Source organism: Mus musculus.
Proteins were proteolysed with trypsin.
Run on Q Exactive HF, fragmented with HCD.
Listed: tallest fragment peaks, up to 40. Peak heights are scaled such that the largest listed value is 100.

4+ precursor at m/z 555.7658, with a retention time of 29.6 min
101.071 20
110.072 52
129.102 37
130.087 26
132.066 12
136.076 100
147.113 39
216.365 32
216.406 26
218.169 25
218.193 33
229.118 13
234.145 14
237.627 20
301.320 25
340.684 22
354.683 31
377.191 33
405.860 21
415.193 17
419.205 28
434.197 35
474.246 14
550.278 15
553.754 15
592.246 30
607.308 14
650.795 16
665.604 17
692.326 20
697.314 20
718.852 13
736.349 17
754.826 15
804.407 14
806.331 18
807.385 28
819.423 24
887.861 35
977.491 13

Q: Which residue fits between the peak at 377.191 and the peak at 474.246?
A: Spacing 97.055 -> proline (P), residue mass 97.053.

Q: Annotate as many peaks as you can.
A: imm Y = 136.076; imm H = 110.072; y1 = 147.113; y1-H2O = 129.102; b12^3+ = 434.197; b3 = 377.191; b6^2+ = 354.683; b7^2+ = 419.205; y8 = 807.385; y1-NH3 = 130.087; b4^2+ = 237.627; imm Q = 101.071; y14^2+ = 692.326; b11^3+ = 415.193; y7 = 736.349; b12^2+ = 650.795; b10^2+ = 553.754; y6 = 607.308; y2 = 234.145; b4 = 474.246; y10 = 977.491

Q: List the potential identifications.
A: RYGPPHEPDGHGLAESAQSSK (99%)

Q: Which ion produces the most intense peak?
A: It is imm Y at m/z 136.076: the immonium ion of tyrosine.

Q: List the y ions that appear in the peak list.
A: y1, y2, y6, y7, y8, y10 and y14.

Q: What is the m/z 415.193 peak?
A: The peak at m/z 415.193 is b11^3+: the first 11 residues (RYGPPHEPDGH), charge 3+.